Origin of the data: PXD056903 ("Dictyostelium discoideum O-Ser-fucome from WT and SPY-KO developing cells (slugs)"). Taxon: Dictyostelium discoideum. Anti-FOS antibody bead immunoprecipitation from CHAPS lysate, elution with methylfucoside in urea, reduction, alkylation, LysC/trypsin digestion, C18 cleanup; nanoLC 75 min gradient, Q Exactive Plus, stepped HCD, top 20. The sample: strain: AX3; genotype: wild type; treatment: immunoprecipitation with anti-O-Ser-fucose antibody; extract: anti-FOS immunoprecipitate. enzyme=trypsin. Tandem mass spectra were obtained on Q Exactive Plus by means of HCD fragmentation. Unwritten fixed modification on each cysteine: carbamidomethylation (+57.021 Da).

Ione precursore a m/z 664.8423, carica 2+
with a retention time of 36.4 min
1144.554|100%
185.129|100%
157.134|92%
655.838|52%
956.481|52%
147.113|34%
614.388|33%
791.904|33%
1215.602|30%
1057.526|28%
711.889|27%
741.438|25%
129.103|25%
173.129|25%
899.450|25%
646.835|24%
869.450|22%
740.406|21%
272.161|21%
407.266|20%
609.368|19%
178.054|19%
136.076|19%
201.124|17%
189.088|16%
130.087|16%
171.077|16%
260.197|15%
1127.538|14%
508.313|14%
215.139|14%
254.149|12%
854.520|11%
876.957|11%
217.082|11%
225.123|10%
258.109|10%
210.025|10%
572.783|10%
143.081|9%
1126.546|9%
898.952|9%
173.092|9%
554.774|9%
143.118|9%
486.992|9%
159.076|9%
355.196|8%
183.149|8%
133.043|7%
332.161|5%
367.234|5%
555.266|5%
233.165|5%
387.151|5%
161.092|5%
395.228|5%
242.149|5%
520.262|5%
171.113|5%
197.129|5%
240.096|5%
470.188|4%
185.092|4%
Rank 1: IASTSEMTTFLK (prob. 0.99)
PTMs: none | Explained intensity: 64% | Bonds covered: 11 of 11 | Source protein: RCR-type E3 ubiquitin transferase (DDB_G0284853, Q54P29) | Species: Dictyostelium discoideum | Residues whose order the peaks leave open: none
Fragment assignments:
129.103 → y1-H2O
130.087 → y1-NH3
147.113 → y1
157.134 → a2
159.076 → int AS
161.092 → int ST-CO
171.077 → int ST-H2O
185.129 → b2
189.088 → int ST
217.082 → int SE
254.149 → b3-H2O
260.197 → y2
272.161 → b3
355.196 → b4-H2O
407.266 → y3
508.313 → y4
520.262 → y9-H2O²⁺
572.783 → y10²⁺
609.368 → y5
655.838 → prec-H2O²⁺
740.406 → y6
869.450 → y7
956.481 → y8
1057.526 → y9
1126.546 → y10-H2O
1127.538 → y10-NH3
1144.554 → y10
1215.602 → y11